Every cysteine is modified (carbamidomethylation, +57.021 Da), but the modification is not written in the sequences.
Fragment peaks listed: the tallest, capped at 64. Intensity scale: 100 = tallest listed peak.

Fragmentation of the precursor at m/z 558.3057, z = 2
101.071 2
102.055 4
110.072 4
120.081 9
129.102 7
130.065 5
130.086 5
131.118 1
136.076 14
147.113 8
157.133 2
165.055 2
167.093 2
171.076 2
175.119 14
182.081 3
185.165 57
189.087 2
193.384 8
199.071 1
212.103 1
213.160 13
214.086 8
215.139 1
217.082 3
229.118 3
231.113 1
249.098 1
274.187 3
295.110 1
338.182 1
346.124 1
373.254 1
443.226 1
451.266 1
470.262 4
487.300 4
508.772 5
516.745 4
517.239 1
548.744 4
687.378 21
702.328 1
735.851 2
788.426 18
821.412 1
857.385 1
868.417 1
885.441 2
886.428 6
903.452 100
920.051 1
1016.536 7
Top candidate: VLN[+0.9840]TEANVVR (prob. 0.99)
Modifications: deamidation on N3
Mass error: -1.2 ppm
Bonds covered: 8 of 9
Protein: Sulfhydryl oxidase 1 (QSOX1, O00391)
Observed mass: 1114.597 Da
Residues whose order the peaks leave open: E5-A6
Fragment assignments: 175.119 y1; 274.187 y2; 373.254 y3; 487.300 y4; 687.378 y6; 788.426 y7; 903.452 y8; 1016.536 y9; 508.772 y9^2; 213.160 b2; 885.441 y8-H2O; 886.428 y8-NH3; 443.226 y8-H2O^2; 185.165 a2; 189.087 int. N[+0.9840]T-CO; 199.071 int. N[+0.9840]T-H2O; 217.082 int. N[+0.9840]T; 229.118 int. LN[+0.9840]; 346.124 int. N[+0.9840]TE; 102.055 E immonium

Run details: The sample derives from Homo sapiens. Recorded for this sample: extract: depleted plasma, basic reversed-phase peptide fraction; fraction: 2. The peptides result from digestion with trypsin. Dissociation method: HCD.